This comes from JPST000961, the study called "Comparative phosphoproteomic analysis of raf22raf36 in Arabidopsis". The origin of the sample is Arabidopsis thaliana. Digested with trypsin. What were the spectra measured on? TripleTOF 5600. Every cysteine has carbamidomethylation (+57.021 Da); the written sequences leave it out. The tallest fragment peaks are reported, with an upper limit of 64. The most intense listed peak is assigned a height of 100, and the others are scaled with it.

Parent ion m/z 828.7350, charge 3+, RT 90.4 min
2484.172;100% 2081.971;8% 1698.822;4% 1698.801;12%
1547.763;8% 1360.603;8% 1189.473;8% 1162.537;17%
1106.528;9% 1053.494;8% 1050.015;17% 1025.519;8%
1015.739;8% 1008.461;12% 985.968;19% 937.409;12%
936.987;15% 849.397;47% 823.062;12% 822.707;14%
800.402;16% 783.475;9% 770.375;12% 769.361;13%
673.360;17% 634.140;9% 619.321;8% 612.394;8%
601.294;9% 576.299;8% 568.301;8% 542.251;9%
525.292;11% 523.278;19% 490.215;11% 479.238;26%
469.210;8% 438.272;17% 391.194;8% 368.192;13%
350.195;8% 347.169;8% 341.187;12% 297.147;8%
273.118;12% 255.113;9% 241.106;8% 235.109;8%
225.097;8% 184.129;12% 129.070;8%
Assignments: b3-H2O+ (255.11), b3+ (273.12), b4-H2O+ (368.19), VPQL internal (438.27), y9++ (469.21), y6+ (576.30), b6+ (601.29), y7+ (673.36), b8-NH3+ (770.38), y16-H3PO4++ (800.40), precursor-NH3+++ (823.06), y16++ (849.40), y19-H3PO4++ (936.99), y9+ (937.41), y19++ (985.97), y10+ (1008.46), y11-H3PO4+ (1025.52), y20++ (1050.02), y21++ (1106.53), y12-H3PO4+ (1162.54), b15+ (1547.76), y20-NH3+ (2081.97), precursor+ (2484.17)
Suggested sequence: ANSLQSSVPQLVHDAPS[Phospho]PAVSGSR
Match probability: 0.90
Mods: phosphorylation on S17 | Theoretical neutral mass: 2483.1806 Da | Matched intensity: 59% | Species: Arabidopsis thaliana | Measured neutral mass: 2483.183 Da